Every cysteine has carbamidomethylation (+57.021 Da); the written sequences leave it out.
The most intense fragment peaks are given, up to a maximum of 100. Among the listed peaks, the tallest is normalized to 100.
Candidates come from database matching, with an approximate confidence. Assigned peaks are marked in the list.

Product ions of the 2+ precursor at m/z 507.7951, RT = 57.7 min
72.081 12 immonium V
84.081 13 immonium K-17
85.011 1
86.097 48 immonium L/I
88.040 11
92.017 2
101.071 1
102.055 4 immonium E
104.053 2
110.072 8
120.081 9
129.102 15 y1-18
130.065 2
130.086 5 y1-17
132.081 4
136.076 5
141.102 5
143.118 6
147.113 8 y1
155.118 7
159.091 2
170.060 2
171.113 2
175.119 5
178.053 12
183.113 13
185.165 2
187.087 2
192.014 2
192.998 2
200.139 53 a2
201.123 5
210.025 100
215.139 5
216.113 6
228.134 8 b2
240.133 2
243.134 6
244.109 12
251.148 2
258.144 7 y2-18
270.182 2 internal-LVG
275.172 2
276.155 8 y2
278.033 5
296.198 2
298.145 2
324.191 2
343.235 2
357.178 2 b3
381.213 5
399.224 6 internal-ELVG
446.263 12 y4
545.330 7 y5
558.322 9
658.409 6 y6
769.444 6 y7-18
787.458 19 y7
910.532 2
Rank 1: NIELVGLEK
Certainty: high
Runners-up: none found
PTMs: none; Elemental formula: C45H79N11O15; Theoretical neutral mass: 1013.5757 Da; Explained intensity: 47%; Source protein: Vitellogenin domain-containing protein (DPMN_192633, A0A9D4BFA6); Position in protein: 865-873; Taxon: Dreissena polymorpha; Stretches of unproven order: N1-I2, G6-L7

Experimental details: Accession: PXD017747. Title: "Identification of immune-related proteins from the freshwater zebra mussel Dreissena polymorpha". The sample was obtained from Dreissena polymorpha. Digestion was done with trypsin. Acquired on Q Exactive HF.